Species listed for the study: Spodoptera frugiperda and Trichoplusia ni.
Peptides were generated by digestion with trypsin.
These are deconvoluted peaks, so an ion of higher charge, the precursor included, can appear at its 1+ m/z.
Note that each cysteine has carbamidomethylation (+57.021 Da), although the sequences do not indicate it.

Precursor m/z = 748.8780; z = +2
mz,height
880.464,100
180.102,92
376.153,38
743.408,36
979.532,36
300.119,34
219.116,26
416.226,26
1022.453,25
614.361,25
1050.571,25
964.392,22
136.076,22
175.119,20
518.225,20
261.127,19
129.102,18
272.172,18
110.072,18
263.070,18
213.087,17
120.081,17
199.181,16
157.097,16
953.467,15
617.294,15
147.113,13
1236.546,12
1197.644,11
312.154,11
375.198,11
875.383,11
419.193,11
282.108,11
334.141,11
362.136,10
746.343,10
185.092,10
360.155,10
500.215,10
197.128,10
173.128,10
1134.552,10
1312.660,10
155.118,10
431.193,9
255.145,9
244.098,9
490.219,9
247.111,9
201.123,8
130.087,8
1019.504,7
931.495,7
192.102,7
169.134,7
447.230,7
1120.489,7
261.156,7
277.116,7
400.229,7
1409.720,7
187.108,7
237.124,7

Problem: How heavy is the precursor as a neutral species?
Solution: With 1.00728 as the proton mass, (m/z − 1.00728) × 2 = 1495.741 Da.

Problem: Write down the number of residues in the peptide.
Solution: Its length is 13 residues.

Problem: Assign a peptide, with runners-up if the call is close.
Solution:
1. SPDFAVHETIQPR, probability 99%

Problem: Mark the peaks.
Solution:
175.119: y1
272.172: y2
400.229: y3
614.361: y5
743.408: y6
880.464: y7
979.532: y8
1050.571: y9
1197.644: y10
1312.660: y11
1409.720: y12
185.092: b2
300.119: b3
518.225: b5
617.294: b6
255.145: y2-NH3
282.108: b3-H2O
500.215: b5-H2O
157.097: a2
213.087: int(PD)
334.141: int(DFA)
360.155: int(PDF)
431.193: int(PDFA)
110.072: Imm-H
120.081: Imm-F

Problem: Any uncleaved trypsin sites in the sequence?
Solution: None present.

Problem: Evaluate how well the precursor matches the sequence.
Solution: The computed m/z is 748.8782; the error is therefore -0.3 ppm.

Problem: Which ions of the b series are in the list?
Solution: b2, b3, b5 and b6.

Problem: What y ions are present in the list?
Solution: y1, y2, y3, y5, y6, y7, y8, y9, y10, y11 and y12.